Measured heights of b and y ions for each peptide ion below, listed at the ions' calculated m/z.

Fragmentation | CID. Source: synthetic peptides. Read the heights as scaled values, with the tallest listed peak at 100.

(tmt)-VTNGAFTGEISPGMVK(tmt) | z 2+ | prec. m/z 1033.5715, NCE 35
<peaks>
picco 329.239: 7 b1
picco 376.276: 16 y1
picco 430.286: 6 b2
picco 475.344: 13 y2
picco 544.329: 11 b3
picco 545.312: 3 y8++
picco 573.823: 2 y9++
picco 601.351: 15 b4
picco 606.385: 7 y3
picco 663.406: 11 y4
picco 672.388: 32 b5
picco 760.459: 100 y5
picco 761.910: 28 y13++
picco 818.932: 2 y14++
picco 819.456: 29 b6
picco 847.491: 60 y6
picco 920.504: 22 b7
picco 960.575: 31 y7
picco 977.525: 8 b8
picco 1089.618: 12 y8
picco 1106.568: 53 b9
picco 1146.639: 32 y9
picco 1219.652: 44 b10
picco 1247.687: 30 y10
picco 1306.684: 52 b11
picco 1394.755: 23 y11
picco 1460.758: 4 b13
picco 1465.792: 6 y12
picco 1522.814: 11 y13
picco 1591.799: 10 b14
picco 1636.857: 6 y14
picco 1690.867: 14 b15
picco 1737.904: 15 y15
</peaks>

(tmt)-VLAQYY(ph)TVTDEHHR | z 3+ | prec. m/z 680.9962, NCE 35
<peaks>
picco 225.122: 5 y3++
picco 289.643: 22 y4++
picco 312.178: 24 y2
picco 329.239: 9 b1
picco 347.157: 6 y5++
picco 397.681: 24 y6++
picco 442.323: 13 b2
picco 447.215: 12 y7++
picco 449.237: 22 y3
picco 497.739: 22 y8++
picco 513.360: 26 b3
picco 578.279: 35 y4
picco 619.253: 17 y9++
picco 641.418: 100 b4
picco 693.306: 39 y5
picco 700.785: 13 y10++
picco 764.814: 3 y11++
picco 794.354: 77 y6
picco 800.333: 4 y12++
picco 804.482: 65 b5
picco 856.875: 16 y13++
picco 865.405: 30 b12++
picco 893.422: 27 y7
picco 933.935: 59 b13++
picco 994.470: 24 y8
picco 1047.511: 23 b6
picco 1148.559: 16 b7
picco 1237.500: 7 y9
picco 1247.627: 14 b8
picco 1348.675: 2 b9
picco 1400.563: 1 y10
picco 1463.702: 20 b10
picco 1592.745: 8 b11
</peaks>

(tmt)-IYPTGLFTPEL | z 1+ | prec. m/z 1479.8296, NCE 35
<peaks>
picco 506.318: 13 b2
picco 704.418: 6 b4
picco 761.440: 13 b5
picco 874.524: 30 b6
picco 974.519: 10 y9
picco 1021.592: 50 b7
picco 1122.640: 100 b8
picco 1137.583: 17 y10
picco 1348.735: 20 b10
</peaks>

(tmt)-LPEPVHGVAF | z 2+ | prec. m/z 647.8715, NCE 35
<peaks>
picco 237.123: 1 y2
picco 315.174: 1 y6++
picco 343.254: 5 b1
picco 393.213: 2 y4
picco 451.768: 21 b6++
picco 480.279: 55 b7++
picco 530.272: 60 y5
picco 565.332: 100 b9++
picco 569.350: 10 b3
picco 629.341: 1 y6
picco 726.393: 4 y7
picco 765.471: 22 b5
picco 902.530: 7 b6
picco 952.489: 7 y9
</peaks>

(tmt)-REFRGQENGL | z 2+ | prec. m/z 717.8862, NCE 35
<peaks>
picco 386.271: 23 b1
picco 387.199: 6 y7++
picco 432.209: 3 y4
picco 438.256: 5 b5++
picco 502.285: 14 b6++
picco 515.314: 25 b2
picco 525.254: 1 y9++
picco 560.267: 4 y5
picco 566.807: 100 b7++
picco 617.289: 17 y6
picco 623.828: 27 b8++
picco 652.339: 94 b9++
picco 662.382: 21 b3
picco 773.390: 3 y7
picco 818.483: 17 b4
picco 875.505: 3 b5
picco 920.458: 44 y8
picco 1049.501: 23 y9
</peaks>

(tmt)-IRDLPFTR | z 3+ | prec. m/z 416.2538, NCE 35
<peaks>
picco 175.119: 9 y1
picco 250.181: 11 b2++
picco 260.648: 16 y4++
picco 276.167: 3 y2
picco 307.695: 100 b3++
picco 343.254: 4 b1
picco 364.237: 15 b4++
picco 423.235: 9 y3
picco 486.297: 21 b6++
picco 520.288: 39 y4
picco 536.821: 24 b7++
picco 614.382: 2 b3
picco 633.372: 26 y5
picco 748.399: 2 y6
</peaks>

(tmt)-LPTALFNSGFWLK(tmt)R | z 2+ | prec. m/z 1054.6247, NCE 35
<peaks>
picco 343.254: 20 b1
picco 440.307: 1 b2
picco 532.377: 3 y2
picco 541.355: 4 b3
picco 612.392: 10 b4
picco 618.856: 1 y8++
picco 645.461: 5 y3
picco 692.390: 2 y9++
picco 725.476: 12 b5
picco 748.932: 2 y10++
picco 784.451: 5 y11++
picco 831.540: 7 y4
picco 834.975: 1 y12++
picco 872.544: 7 b6
picco 883.501: 100 y13++
picco 967.569: 13 b13++
picco 978.609: 3 y5
picco 986.587: 7 b7
picco 1035.630: 7 y6
picco 1073.619: 2 b8
picco 1122.662: 11 y7
picco 1130.641: 2 b9
picco 1236.705: 15 y8
picco 1277.709: 4 b10
picco 1383.773: 22 y9
picco 1463.788: 2 b11
picco 1496.858: 12 y10
picco 1567.895: 5 y11
picco 1576.873: 3 b12
picco 1668.942: 3 y12
picco 1765.995: 70 y13
picco 1934.130: 6 b13
</peaks>

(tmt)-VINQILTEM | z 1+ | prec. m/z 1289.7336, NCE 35
<peaks>
picco 442.323: 11 b2
picco 556.366: 16 b3
picco 684.424: 54 b4
picco 797.508: 83 b5
picco 910.592: 98 b6
picco 961.502: 1 y8
picco 1011.640: 75 b7
picco 1140.683: 100 b8
</peaks>

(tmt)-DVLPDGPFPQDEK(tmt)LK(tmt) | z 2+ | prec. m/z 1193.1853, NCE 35
<peaks>
picco 345.197: 11 b1
picco 376.276: 3 y1
picco 444.266: 21 b2
picco 489.360: 3 y2
picco 557.350: 39 b3
picco 654.402: 2 b4
picco 658.403: 12 y7++
picco 731.937: 3 y8++
picco 769.429: 100 b5
picco 780.464: 1 y9++
picco 808.974: 75 y10++
picco 826.451: 4 b6
picco 846.618: 9 y3
picco 866.488: 2 y11++
picco 915.014: 31 y12++
picco 949.009: 1 b13++
picco 971.556: 6 y13++
picco 975.660: 37 y4
picco 1005.551: 5 b14++
picco 1021.090: 14 y14++
picco 1070.572: 10 b8
picco 1090.687: 6 y5
picco 1295.683: 1 b10
picco 1315.799: 24 y7
picco 1410.710: 12 b11
picco 1462.867: 6 y8
picco 1539.753: 2 b12
picco 1559.920: 5 y9
picco 1616.941: 84 y10
picco 1731.968: 1 y11
picco 1829.021: 20 y12
picco 1942.105: 2 y13
</peaks>

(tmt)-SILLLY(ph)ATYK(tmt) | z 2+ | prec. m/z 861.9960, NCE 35
<peaks>
picco 317.202: 28 b1
picco 376.276: 46 y1
picco 430.286: 57 b2
picco 477.730: 1 y5++
picco 539.339: 35 y2
picco 543.370: 100 b3
picco 590.814: 1 y7++
picco 640.387: 30 y3
picco 656.454: 91 b4
picco 703.898: 2 y9++
picco 711.424: 41 y4
picco 769.539: 65 b5
picco 954.453: 59 y5
picco 1012.568: 30 b6
picco 1067.538: 71 y6
picco 1083.605: 25 b7
picco 1180.622: 86 y7
picco 1184.653: 5 b8
picco 1293.706: 50 y8
picco 1347.716: 6 b9
picco 1406.790: 12 y9
</peaks>

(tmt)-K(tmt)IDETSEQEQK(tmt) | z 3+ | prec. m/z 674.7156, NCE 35
<peaks>
picco 252.671: 15 y2++
picco 294.218: 7 b1++
picco 350.760: 6 b2++
picco 376.276: 23 y1
picco 408.273: 100 b3++
picco 472.794: 31 b4++
picco 489.259: 3 y6++
picco 504.334: 36 y2
picco 523.318: 14 b5++
picco 539.783: 3 y7++
picco 566.834: 20 b6++
picco 587.428: 7 b1
picco 604.304: 2 y8++
picco 631.356: 50 b7++
picco 633.377: 33 y3
picco 661.817: 6 y9++
picco 695.385: 41 b8++
picco 700.512: 3 b2
picco 718.359: 2 y10++
picco 759.906: 39 b9++
picco 761.435: 24 y4
picco 815.539: 9 b3
picco 823.935: 26 b10++
picco 890.478: 8 y5
picco 944.582: 3 b4
picco 977.510: 11 y6
picco 1045.629: 5 b5
picco 1078.558: 9 y7
picco 1132.661: 2 b6
picco 1207.600: 21 y8
picco 1261.704: 5 b7
picco 1322.627: 1 y9
picco 1389.763: 2 b8
picco 1435.711: 2 y10
picco 1518.805: 1 b9
</peaks>

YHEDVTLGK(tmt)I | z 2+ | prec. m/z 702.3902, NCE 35
<peaks>
picco 301.130: 16 b2
picco 373.161: 6 b6++
picco 429.703: 6 b7++
picco 430.172: 9 b3
picco 458.214: 4 b8++
picco 489.360: 11 y2
picco 545.199: 20 b4
picco 546.381: 45 y3
picco 552.329: 4 y8++
picco 620.859: 17 y9++
picco 636.843: 100 b9++
picco 644.267: 24 b5
picco 659.465: 22 y4
picco 745.315: 7 b6
picco 760.513: 28 y5
picco 858.399: 24 b7
picco 859.581: 20 y6
picco 915.421: 6 b8
picco 974.608: 16 y7
picco 1103.651: 23 y8
</peaks>